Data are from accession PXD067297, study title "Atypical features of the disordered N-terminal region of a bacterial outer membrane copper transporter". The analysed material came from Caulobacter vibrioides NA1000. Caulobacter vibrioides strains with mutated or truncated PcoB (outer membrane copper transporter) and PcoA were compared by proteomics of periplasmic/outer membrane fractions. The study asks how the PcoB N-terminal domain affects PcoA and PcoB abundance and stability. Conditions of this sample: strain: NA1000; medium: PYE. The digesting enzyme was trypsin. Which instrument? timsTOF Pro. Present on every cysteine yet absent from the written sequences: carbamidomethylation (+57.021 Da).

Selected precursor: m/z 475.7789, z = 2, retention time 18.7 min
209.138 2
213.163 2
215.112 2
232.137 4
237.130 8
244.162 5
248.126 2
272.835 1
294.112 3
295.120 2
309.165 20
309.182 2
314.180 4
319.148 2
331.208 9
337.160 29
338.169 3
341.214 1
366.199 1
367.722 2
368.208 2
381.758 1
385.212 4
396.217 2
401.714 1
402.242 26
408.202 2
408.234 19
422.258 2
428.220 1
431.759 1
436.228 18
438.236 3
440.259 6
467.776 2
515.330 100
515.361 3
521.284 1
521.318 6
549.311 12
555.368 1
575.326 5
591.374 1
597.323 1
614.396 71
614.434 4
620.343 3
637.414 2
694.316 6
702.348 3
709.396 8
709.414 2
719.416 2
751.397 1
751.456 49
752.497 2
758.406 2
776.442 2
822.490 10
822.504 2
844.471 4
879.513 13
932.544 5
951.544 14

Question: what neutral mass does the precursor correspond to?
M = (m/z − 1.00728) × 2 = 949.543 Da.

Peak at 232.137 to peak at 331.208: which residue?
Gap: 99.071 | Match: valine (V) | Residue mass: 99.068

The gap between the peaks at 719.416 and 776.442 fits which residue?
Difference 57.026, in line with glycine (G) (residue mass 57.021).

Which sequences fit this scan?
AGAHVIAVGR 0.99

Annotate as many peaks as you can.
[(515.33, "y5"), (614.40, "y6"), (751.46, "y7"), (337.16, "b4"), (402.24, "y4"), (309.17, "a4"), (408.23, "a5"), (436.23, "b5"), (879.51, "y9"), (549.31, "b6"), (822.49, "y8"), (331.21, "y3"), (440.26, "y9^2"), (521.32, "a6"), (314.18, "y3-NH3"), (385.21, "y4-NH3"), (232.14, "y2"), (620.34, "b7"), (319.15, "b4-H2O"), (776.44, "b9"), (215.11, "y2-NH3"), (367.72, "y7-NH3^2"), (719.42, "b8"), (341.21, "internal IAVG")]

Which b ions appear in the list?
b4, b5, b6, b7, b8 and b9.